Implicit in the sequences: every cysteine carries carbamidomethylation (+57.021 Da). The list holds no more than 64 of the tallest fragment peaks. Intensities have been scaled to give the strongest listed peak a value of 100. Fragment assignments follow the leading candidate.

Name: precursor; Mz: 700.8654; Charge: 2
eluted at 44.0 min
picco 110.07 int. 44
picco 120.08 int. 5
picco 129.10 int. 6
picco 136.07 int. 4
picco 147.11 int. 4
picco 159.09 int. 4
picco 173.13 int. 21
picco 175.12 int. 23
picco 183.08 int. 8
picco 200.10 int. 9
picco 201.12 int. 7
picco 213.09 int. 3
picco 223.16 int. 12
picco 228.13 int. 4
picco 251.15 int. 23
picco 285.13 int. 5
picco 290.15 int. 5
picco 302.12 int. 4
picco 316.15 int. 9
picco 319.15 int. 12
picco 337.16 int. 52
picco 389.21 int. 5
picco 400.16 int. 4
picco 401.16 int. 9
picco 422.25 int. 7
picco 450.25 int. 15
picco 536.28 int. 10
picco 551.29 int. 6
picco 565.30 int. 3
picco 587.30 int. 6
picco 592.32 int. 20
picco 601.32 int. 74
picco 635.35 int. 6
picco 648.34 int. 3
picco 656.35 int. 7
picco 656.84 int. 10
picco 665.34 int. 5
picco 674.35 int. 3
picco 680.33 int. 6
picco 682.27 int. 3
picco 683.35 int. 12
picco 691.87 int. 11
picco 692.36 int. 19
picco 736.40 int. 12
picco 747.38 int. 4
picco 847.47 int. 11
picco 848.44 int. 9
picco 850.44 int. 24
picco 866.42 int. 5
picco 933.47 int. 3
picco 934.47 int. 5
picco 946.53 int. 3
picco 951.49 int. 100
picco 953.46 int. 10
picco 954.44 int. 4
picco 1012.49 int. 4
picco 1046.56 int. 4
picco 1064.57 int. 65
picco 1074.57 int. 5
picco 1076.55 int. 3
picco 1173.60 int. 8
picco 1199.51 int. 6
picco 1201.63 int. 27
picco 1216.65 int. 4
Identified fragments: y1 (175.12), y2 (290.15), y3 (389.21), y4 (536.28), y5 (635.35), y6 (736.40), y7 (850.44), y8 (951.49), y9 (1064.57), y10 (1201.63), y10(2+) (601.32), b2 (200.10), b3 (337.16), b4 (450.25), b5 (551.29), y8-NH3 (934.47), y9-H2O (1046.56), y10-H2O(2+) (592.32), y11-H2O(2+) (656.35), b2-NH3 (183.08), b3-H2O (319.15), a4 (422.25), precursor-H2O(2+) (691.87), precursor-NH3(2+) (692.36), internal TV-CO (173.13), internal TV (201.12), internal HL-CO (223.16), internal HL (251.15), immonium H (110.07), immonium F (120.08), y11-H2O(2+) iso1 (656.84)
Likeliest peptide: AQHLTNTVFVDR 99%
Chemical formula: C61H97N19O19
Error: -3.3 ppm
Share of listed intensity explained: 78%
Protein: Serine/arginine-rich splicing factor 11 (SRSF11, Q05519)
Protein positions: 92-103
Taxon: Homo sapiens

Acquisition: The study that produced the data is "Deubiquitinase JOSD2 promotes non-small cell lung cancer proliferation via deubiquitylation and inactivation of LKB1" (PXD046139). Taxon: Homo sapiens. Sample details: material: cell lysate affinity pull-down. Proteolytic enzyme: trypsin. Instrument and fragmentation method: Q Exactive Plus, HCD.